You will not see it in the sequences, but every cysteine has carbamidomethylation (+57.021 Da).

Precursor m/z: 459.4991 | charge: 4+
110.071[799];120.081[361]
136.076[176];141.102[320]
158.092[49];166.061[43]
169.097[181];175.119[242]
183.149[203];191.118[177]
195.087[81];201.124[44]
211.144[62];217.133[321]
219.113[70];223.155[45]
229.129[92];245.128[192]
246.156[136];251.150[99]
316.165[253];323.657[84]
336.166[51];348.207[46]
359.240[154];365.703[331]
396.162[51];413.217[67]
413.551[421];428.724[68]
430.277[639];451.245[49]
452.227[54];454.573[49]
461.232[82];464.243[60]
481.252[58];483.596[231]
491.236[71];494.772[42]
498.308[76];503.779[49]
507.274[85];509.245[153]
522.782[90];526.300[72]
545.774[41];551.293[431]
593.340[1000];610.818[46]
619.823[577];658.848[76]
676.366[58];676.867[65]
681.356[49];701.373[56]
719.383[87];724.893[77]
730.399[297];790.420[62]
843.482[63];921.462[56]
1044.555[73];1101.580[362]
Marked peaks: 175.119 [y1 +R], 246.156 [y2 +A], 359.240 [y3 +L], 430.277 [y4 +A], 593.340 [y5 +Y], 730.399 [y6 +H], 365.703 [y6++], 843.482 [y7 +L], 1044.555 [y10 +GGS], 522.782 [y10++], 1101.580 [y11 +G], 551.293 [y11++], 619.823 [y12++ +H], 413.551 [y12+++], 676.366 [y13++ +L], 451.245 [y13+++], 724.893 [y14++ +P], 483.596 [y14+++], 507.274 [y15+++ +A], 169.097 [b2 +AP], 316.165 [b3 +F], 158.092 [y1-NH3], 229.129 [y2-NH3], 610.818 [y12-H2O++], 141.102 [a2], 183.149 [PL-CO internal], 191.118 [FA-CO internal], 195.087 [HG internal], 201.124 [SL internal], 211.144 [PL internal], 217.133 [PF-CO internal], 219.113 [FA internal], 223.155 [LH-CO internal], 245.128 [PF internal], 251.150 [LH internal], 413.217 [PFAP internal], 526.300 [PFAPL internal], 110.071 [imm(H)], 120.081 [imm(F)], 136.076 [imm(Y)], 676.867 [y13++ isotope]
ID: APFAPLHGGGSLHYALAR
Probability correct: 99%
Elemental formula: C85H127N25O21
Monoisotopic mass: 1833.9638 Da
Precursor error: +1.9 ppm
Bond coverage: 14 of 17
Protein match: Neurofilament heavy polypeptide (NEFH, P12036)
Neutral mass: 1833.967 Da
Stretches of unproven order: A1-P2, G9-S11

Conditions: Species: Homo sapiens. Sample conditions: clinical group: histologically normal; time: adult; material: spinal cord; extract: SDS-PAGE gel protein fractionation; method: gel fractionation, LTQ Orbitrap Elite; fraction: 04. Ions fragmented via HCD.